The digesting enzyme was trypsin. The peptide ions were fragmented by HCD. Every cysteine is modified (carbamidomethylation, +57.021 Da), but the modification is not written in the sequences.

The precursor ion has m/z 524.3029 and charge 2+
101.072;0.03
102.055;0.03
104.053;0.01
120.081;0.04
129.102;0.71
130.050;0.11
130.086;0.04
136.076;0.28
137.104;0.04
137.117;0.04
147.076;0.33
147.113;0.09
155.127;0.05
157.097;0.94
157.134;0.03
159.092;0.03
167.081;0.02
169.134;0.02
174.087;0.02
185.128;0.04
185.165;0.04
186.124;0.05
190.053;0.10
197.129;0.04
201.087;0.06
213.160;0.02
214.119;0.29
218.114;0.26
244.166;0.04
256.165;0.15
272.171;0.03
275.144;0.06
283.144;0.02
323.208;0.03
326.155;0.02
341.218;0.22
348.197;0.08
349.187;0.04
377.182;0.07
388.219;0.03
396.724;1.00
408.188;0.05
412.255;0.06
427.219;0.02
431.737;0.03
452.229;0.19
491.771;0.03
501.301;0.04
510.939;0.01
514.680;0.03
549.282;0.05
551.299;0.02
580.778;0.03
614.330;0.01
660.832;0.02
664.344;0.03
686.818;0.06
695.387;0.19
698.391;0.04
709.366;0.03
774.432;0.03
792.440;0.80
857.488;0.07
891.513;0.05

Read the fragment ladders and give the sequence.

In neutral form, the 2+ precursor at m/z 524.3029 has a mass of 1046.591 Da.

Take water plus a proton (19.018) as the start and read the y series from the C-terminus:
y1 147.113: +128.095 = K
y2 244.166: +97.053 = P
y3 341.218: +97.052 = P
y4 412.255: +71.037 = A
y6 695.387: +283.132 = perhaps P + W (order unknown)
y7 792.440: +97.053 = P
y8 891.513: +99.073 = V
Beyond the last y ion, up to the whole peptide (MH+): 156.09 = perhaps R, or G + V (order unknown)

Starting from a proton (1.007), the b series reads from the N-terminus:
b(n) 157.097: +156.090 = perhaps R, or G + V (order unknown)
b(n) 256.165: +99.068 = V

So far the sequence reads <gap 156.090>VP<gap 283.132>APPK, with masses in place of the unread parts.

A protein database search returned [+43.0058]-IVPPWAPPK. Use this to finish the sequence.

[+43.0058]-I accounts for the 156.090 gap (calc. 156.090).
PW accounts for the 283.132 gap (calc. 283.132).
Total: 1046.591 Da calculated, 1046.591 Da from the precursor.

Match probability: 0.99
Labelled peaks:
129.102: a1
130.086: y1-NH3
147.113: y1
157.097: b1
159.092: Imm-W
169.134: int VP-CO
197.129: int VP
244.166: y2
256.165: b2
323.208: y3-H2O
341.218: y3
348.197: y6²⁺
396.724: y7²⁺
412.255: y4
452.229: int PPWA
549.282: int PPWAP
695.387: y6
792.440: y7
891.513: y8